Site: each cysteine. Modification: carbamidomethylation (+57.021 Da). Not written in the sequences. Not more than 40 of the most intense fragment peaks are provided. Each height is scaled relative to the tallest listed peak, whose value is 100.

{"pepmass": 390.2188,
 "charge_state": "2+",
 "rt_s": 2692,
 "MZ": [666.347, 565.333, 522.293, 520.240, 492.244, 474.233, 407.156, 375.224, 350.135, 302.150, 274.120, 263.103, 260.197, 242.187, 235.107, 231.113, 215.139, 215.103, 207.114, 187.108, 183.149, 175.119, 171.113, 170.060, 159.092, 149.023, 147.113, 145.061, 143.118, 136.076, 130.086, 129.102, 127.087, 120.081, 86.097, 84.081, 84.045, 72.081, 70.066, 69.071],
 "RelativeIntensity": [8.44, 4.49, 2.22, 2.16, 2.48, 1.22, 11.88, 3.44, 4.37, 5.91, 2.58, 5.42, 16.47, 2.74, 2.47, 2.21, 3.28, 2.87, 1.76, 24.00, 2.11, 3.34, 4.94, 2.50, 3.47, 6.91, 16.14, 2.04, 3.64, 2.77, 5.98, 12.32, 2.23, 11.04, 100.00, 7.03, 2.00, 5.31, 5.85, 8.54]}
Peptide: IGSFDIK (0.99)
Modifications: none | Chemical formula: C36H58N8O11 | Calculated monoisotopic mass: 778.4225 Da | Matched intensity: 71% | Cleavages seen: 6 of 6 | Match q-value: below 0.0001 | Protein match: Delta(14)-sterol reductase (DPMN_089177, A0A9D4QYK9) | Protein's organism: Dreissena polymorpha
Labelled peaks:
imm(L/I)	86.097
y2	260.197
y1	147.113
y1-H2O	129.102
int(GSFD)	407.156
imm(F)	120.081
y6	666.347
imm(K-NH3)	84.081
y1-NH3	130.086
int(FD)	263.103
b2	171.113
int(SFD)	350.135
a2	143.118
y3	375.224
y2-H2O	242.187
a5	492.244
int(SF)	235.107
y4	522.293
b5	520.240
int(GS)	145.061
int(SF-CO)	207.114

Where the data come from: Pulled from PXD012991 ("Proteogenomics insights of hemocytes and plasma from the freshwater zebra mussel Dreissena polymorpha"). The sample analysed here came from Dreissena polymorpha. Protease used: trypsin. Measurements were performed with Q Exactive as the instrument.